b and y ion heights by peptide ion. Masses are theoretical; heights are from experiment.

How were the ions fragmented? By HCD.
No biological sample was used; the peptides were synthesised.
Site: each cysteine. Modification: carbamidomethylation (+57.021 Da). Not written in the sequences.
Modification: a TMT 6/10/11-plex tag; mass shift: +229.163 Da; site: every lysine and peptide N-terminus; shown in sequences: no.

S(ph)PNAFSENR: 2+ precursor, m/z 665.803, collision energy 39
175.119 : 54.0 y1;
289.162 : 84.0 y2;
397.169 : 65.0 b1;
418.204 : 5.0 y3;
505.237 : 16.0 y4;
652.305 : 19.0 y5;
679.301 : 12.0 b4;
723.342 : 18.0 y6;
826.370 : 6.0 b5;
837.385 : 12.0 y7;
934.438 : 100.0 y8;
1042.444 : 5.0 b7

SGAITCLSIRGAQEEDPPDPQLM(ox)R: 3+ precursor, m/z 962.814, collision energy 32
175.119 : 2.4 y1;
317.202 : 2.4 b1;
445.261 : 3.6 b3;
558.345 : 3.6 b4;
644.866 : 2.4 b10^2+;
659.393 : 2.4 b5;
660.350 : 28.9 y5;
819.423 : 1.2 b6;
837.446 : 3.6 b14^2+;
901.967 : 3.6 b15^2+;
932.507 : 2.4 b7;
959.481 : 100.0 b16^2+;
969.482 : 18.1 y8;
1019.539 : 1.2 b8;
1114.047 : 25.3 b19^2+;
1114.525 : 41.0 y19^2+

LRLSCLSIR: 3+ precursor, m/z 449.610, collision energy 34
175.119 : 73.0 y1;
244.663 : 2.0 y4^2+;
250.181 : 24.0 b2^2+;
288.203 : 8.0 y2;
306.723 : 3.0 b3^2+;
324.679 : 3.0 y5^2+;
343.254 : 9.0 b1;
350.239 : 6.0 b4^2+;
368.195 : 1.0 y6^2+;
375.235 : 50.0 y3;
430.255 : 30.0 b5^2+;
486.797 : 21.0 b6^2+;
488.319 : 44.0 y4;
502.787 : 4.0 y8^2+;
530.313 : 100.0 b7^2+;
586.855 : 29.0 b8^2+;
648.350 : 23.0 y5;
735.382 : 17.0 y6;
848.466 : 7.0 y7;
1059.618 : 5.0 b7